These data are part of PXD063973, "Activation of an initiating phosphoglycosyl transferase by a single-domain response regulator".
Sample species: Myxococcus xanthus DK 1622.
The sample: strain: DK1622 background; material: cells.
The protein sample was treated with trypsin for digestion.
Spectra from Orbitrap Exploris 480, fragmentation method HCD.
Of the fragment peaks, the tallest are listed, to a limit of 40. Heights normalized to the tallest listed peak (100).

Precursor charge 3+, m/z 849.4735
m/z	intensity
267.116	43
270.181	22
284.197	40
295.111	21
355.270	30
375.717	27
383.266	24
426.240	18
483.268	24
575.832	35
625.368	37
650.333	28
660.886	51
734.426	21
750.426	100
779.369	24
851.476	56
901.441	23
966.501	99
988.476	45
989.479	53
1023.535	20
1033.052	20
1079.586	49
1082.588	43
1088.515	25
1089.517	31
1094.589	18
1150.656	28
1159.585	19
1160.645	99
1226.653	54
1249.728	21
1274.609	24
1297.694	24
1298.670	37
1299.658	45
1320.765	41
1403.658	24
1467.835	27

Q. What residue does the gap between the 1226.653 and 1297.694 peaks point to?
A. A gap of 71.041 fits alanine (A), residue mass 71.037.

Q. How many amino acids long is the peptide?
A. The peptide has 24 residues.

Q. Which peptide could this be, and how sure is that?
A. ILGVVTRPEGQVAFIDTPGIHQAK
Certainty: firm

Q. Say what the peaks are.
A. y7 (750.43), y9 (966.50), y8 (851.48), y11 (1226.65), b13^2+ (660.89), y10 (1079.59), y20^2+ (1082.59), b13 (1320.77), b3 (284.20), b12^2+ (625.37), b11^2+ (575.83), a4 (355.27), b11 (1150.66), y7^2+ (375.72), b14 (1467.84), y4 (483.27), b4 (383.27), y12 (1297.69), int(LGV) (270.18), b14^2+ (734.43), b12 (1249.73), y19^2+ (1033.05), y8^2+ (426.24)

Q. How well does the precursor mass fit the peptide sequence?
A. The error is -1.2 ppm, given a calculated m/z of 849.4745.

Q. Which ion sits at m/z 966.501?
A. You are looking at y9 at m/z 966.501, which corresponds to the last 9 residues (DTPGIHQAK), charge 1+.

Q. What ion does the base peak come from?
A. The m/z 750.426 peak is y7, meaning the last 7 residues (PGIHQAK), charge 1+.